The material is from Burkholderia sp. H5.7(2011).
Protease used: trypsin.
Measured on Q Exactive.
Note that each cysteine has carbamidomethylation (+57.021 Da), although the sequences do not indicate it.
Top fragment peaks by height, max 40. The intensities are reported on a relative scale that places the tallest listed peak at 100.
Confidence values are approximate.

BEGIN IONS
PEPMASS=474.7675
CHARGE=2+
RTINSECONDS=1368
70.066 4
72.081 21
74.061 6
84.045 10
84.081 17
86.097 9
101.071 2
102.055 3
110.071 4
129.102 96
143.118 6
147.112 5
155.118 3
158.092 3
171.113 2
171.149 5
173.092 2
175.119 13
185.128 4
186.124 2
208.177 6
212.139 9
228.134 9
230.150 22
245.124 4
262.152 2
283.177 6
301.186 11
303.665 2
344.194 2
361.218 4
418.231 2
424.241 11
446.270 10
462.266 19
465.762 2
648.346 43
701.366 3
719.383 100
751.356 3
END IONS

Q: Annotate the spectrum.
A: {"175.119": "y(1)", "262.152": "y(2)", "361.218": "y(3)", "462.266": "y(4)", "648.346": "y(5)", "719.383": "y(6)", "424.241": "y(7) 2+", "230.150": "b(2)", "301.186": "b(3)", "344.194": "b(6) 2+", "158.092": "y(1)-NH3", "245.124": "y(2)-NH3", "701.366": "y(6)-H2O", "212.139": "b(2)-H2O", "283.177": "b(3)-H2O", "74.061": "a(1)", "465.762": "parent-H2O 2+", "72.081": "imm. V", "84.081": "imm. K-NH3"}

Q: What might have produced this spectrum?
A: TKAWTVSR
Match probability: 99%

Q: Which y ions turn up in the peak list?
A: y1, y2, y3, y4, y5, y6 and y7.

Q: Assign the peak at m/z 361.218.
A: Peak m/z 361.218 -> y(3): the last 3 residues (VSR), charge 1+.

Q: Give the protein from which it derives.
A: Small ribosomal subunit protein uS17 (rpsQ, A0A2S8IPS7, Burkholderia cepacia), residues 75 to 82.

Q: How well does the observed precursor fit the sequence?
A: Theoretical m/z = 474.7667, thus error = +1.7 ppm.